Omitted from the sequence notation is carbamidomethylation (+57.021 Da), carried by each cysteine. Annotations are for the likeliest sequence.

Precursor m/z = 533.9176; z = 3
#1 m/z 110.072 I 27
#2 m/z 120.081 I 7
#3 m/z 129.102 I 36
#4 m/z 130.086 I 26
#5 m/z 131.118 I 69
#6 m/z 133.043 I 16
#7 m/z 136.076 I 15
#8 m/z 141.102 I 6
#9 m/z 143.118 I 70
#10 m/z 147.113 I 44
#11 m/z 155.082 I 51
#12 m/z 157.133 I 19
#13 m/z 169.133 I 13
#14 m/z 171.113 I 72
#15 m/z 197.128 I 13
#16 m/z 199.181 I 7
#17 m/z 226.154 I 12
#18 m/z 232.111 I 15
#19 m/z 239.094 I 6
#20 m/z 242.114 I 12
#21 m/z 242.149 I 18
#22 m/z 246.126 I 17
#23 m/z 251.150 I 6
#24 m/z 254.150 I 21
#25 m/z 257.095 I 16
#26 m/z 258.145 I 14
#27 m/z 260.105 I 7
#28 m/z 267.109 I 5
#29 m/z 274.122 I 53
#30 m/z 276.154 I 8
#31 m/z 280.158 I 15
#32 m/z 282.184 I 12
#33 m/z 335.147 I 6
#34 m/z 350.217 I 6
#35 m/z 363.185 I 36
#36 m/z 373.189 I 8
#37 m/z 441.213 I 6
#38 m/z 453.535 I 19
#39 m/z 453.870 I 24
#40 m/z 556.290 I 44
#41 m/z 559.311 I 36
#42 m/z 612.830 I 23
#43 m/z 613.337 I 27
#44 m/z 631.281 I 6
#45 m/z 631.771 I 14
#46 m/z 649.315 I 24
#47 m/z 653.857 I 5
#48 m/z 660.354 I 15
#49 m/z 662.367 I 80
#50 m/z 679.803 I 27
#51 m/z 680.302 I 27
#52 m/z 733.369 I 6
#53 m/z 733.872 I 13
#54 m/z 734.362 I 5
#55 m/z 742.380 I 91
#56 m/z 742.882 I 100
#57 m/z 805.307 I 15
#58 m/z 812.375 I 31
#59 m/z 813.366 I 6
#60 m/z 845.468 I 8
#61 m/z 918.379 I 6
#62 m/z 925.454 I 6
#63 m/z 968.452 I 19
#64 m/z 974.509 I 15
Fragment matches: 147.113 y1 +K, 805.307 y6, 679.803 y13^2, 453.535 y13^3, 171.113 b2 +GL, 242.149 b3 +A, 129.102 y1-H2O, 130.086 y1-NH3, 143.118 a2, 242.114 internal-PGS, 110.072 H immonium, 133.043 C(cam) immonium, 453.870 y13^3 13C, 680.302 y13^2 13C
Sequences that fit:
  GLAPGSAGALCCNHSK (high)
Mods: only the fixed ones | Chemical formula: C64H106N22O22S2 | Error: +1.0 ppm | Share of listed intensity explained: 29% | Protein's organism: Macaca mulatta | Cleavage: one end was not made by the enzyme | Residues the ladder does not order: G1-L2, P4-L10, C11-S15

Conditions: Sample species: Macaca mulatta. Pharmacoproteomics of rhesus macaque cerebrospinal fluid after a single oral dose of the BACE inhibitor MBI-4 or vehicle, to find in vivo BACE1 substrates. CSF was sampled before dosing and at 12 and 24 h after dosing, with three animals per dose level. Sample conditions: material: cerebrospinal fluid. Protein digestion was performed with trypsin. Which instrument and fragmentation? Q Exactive and HCD.